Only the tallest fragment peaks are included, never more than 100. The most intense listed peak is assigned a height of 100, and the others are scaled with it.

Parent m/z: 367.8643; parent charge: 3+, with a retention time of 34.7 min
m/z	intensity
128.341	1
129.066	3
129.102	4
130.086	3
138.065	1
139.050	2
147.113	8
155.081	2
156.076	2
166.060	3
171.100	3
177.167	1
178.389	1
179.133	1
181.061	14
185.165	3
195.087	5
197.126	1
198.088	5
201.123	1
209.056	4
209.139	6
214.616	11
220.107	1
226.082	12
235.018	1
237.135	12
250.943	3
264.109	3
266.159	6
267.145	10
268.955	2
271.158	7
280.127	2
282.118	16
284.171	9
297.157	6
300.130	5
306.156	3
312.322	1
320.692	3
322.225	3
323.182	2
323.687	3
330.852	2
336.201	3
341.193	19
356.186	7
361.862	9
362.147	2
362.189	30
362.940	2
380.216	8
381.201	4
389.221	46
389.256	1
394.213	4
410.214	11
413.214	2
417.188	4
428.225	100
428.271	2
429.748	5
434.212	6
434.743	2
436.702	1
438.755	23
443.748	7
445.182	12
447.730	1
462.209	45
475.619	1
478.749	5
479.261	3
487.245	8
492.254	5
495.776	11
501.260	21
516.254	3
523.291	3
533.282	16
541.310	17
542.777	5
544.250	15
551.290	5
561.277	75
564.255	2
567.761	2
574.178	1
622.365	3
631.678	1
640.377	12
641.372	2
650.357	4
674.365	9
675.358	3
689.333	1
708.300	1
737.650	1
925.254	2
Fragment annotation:
* 147.113 = y1
* 284.171 = y2
* 341.193 = y3
* 171.100 = y3(2+)
* 428.225 = y4
* 214.616 = y4(2+)
* 541.310 = y5
* 271.158 = y5(2+)
* 640.377 = y6
* 320.692 = y6(2+)
* 389.221 = y7(2+)
* 438.755 = y8(2+)
* 495.776 = y9(2+)
* 330.852 = y9(3+)
* 226.082 = b2
* 462.209 = b4
* 561.277 = b5
* 674.365 = b6
* 381.201 = b7(2+)
* 129.102 = y1-H2O
* 130.086 = y1-NH3
* 266.159 = y2-H2O
* 267.145 = y2-NH3
* 323.182 = y3-H2O
* 410.214 = y4-H2O
* 622.365 = y6-H2O
* 380.216 = y7-H2O(2+)
* 429.748 = y8-H2O(2+)
* 209.056 = b2-NH3
* 445.182 = b4-NH3
* 544.250 = b5-NH3
* 198.088 = a2
* 297.157 = a3
* 434.212 = a4
* 533.282 = a5
* 361.862 = precursor-H2O(3+)
* 362.189 = precursor-NH3(3+)
* 551.290 = precursor(2+)
* 195.087 = int GH
* 201.123 = int LS
* 209.139 = int VH-CO
* 237.135 = int VH
* 264.109 = int SGH-H2O
* 282.118 = int SGH
* 336.201 = int VHV
Candidates:
#1 [Gln->pyro-Glu]-QNVHVLSGHK (firm)
PTMs: cyclisation to pyroglutamate on the N-terminus; Chemical formula: C48H76N16O14; Precursor mass error: -1.5 ppm; Share of listed intensity explained: 78%; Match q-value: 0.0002; Organism: Schizosaccharomyces pombe; Measured neutral mass: 1100.571 Da; Residues the ladder does not order: none

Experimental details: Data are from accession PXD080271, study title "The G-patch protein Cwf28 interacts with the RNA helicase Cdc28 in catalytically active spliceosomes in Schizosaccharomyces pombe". The sample derives from Schizosaccharomyces pombe. Experimental condition: strain: h- cwf28-TAP::KanMX4; genotype: Cwf28 C-terminally TAP-tagged; material: tandem affinity purification eluate from cells; treatment: bait: Cwf28-TAP; medium: YE + 5S, 32 °C; extract: tandem affinity purification, tryptic digest. Digestion of the proteins employed trypsin. Precursors were fragmented using HCD; instrument: LTQ Orbitrap Elite.